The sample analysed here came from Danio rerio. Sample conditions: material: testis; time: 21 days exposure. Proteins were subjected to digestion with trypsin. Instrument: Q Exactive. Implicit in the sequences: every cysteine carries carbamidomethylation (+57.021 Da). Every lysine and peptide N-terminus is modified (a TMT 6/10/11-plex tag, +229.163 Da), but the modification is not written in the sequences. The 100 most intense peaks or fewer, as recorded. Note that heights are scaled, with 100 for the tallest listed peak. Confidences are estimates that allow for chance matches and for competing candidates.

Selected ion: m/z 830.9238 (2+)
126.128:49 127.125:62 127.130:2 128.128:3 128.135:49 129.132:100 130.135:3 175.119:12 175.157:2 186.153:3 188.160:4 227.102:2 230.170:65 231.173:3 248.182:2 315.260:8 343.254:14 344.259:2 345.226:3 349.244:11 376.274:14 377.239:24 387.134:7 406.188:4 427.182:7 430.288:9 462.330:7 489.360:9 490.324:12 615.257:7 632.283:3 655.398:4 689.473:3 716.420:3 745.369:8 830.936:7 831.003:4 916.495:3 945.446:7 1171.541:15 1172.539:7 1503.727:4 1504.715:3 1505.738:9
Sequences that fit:
1. FLPEAELPECAR (confidence 90%)
Modifications: only the fixed ones; Formula: C71[13C]4H118N17[15N]O22S; Calculated monoisotopic mass: 1659.8493 Da; Mass error: -9.8 ppm; Bond coverage: 7 of 11; Organism: Danio rerio; Measured neutral mass: 1659.833 Da; Order not shown by the fragments: P3-E4, A5-E6, P8-E9, C10-A11
What each peak is: 129.132: tag reporter | 230.170: whole tag | 127.125: tag reporter | 126.128: tag reporter | 128.135: tag reporter | 377.239: b(1) | 1171.541: y(10) | 490.324: b(2) | 175.119: y(1) | 349.244: a(1) | 745.369: y(6) | 462.330: a(2) | 1172.539: y(10) iso1 | 387.134: internal-PEC | 830.936: precursor^2 | 427.182: internal-PEAE | 945.446: y(8) | 615.257: y(5)-NH3 | 406.188: y(3) | 231.173: whole tag iso1 | 916.495: b(6) | 716.420: b(4) | 632.283: y(5) | 130.135: tag reporter | 128.128: tag reporter | 227.102: internal-PE | 127.130: tag reporter